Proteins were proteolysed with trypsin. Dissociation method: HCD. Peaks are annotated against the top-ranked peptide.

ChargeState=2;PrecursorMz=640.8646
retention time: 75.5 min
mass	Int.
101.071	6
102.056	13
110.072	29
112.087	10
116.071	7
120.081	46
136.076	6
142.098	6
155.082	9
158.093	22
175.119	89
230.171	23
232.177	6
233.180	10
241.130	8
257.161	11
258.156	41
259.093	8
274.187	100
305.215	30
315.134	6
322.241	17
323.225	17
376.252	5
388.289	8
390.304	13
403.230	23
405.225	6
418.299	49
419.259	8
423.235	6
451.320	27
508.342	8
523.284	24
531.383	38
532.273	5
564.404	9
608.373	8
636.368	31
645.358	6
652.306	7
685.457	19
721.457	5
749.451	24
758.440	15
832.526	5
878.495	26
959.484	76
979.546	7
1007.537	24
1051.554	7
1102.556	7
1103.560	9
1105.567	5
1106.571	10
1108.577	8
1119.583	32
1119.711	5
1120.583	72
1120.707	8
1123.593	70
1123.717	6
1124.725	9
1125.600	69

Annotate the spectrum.
* 175.119 = y1
* 274.187 = y2
* 403.230 = y3
* 532.273 = y4
* 645.358 = y5
* 758.440 = y6
* 523.284 = b1
* 636.368 = b2
* 749.451 = b3
* 878.495 = b4
* 1007.537 = b5
* 158.093 = y1-NH3
* 257.161 = y2-NH3
* 608.373 = a2
* 721.457 = a3
* 979.546 = a5
* 102.056 = imm. E
* 112.087 = imm. R-NH3
* 305.215 = whole tag

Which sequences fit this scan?
(tmtpro)-W(diox)LIEEVR 90%